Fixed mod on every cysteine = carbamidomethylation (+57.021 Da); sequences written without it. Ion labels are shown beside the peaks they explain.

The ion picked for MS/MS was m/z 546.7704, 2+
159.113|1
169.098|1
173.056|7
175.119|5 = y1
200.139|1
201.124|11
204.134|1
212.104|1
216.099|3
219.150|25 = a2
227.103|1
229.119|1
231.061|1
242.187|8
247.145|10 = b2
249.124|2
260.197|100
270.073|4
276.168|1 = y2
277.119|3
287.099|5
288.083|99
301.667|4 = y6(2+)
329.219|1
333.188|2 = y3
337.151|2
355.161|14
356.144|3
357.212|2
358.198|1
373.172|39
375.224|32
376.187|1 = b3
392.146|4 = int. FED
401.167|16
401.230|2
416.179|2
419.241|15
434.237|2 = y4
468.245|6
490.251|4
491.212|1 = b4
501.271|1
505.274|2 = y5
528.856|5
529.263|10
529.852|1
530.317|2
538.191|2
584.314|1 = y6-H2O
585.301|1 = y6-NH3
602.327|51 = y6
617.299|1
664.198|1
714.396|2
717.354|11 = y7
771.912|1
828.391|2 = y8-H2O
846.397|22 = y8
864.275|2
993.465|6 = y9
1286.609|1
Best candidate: VFEDPATGTR (confidence 0.99)
Calculated monoisotopic mass: 1091.5247 Da
Error: +1.4 ppm
Intensity explained: 26%
Cleavages seen: 9 of 9
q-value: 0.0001
Source protein: Uncharacterized protein (CHLRE_02g095148v5, A0A2K3E1X4)
Protein's organism: Chlamydomonas reinhardtii
Measured neutral mass: 1091.526 Da

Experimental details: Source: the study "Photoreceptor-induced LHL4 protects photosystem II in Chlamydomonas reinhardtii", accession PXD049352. organism=Chlamydomonas reinhardtii. Mildly lysed cells crosslinked with DMTMM, thylakoids purified and separated by BN-PAGE; LHL4 bands excised, re-crosslinked, in-gel digested; 180 min LC gradient, Orbitrap Exploris 480, stepped HCD, charge 3-8. Proteolysis was carried out with trypsin. The mass spectrometer used for acquisition was Orbitrap Exploris 480.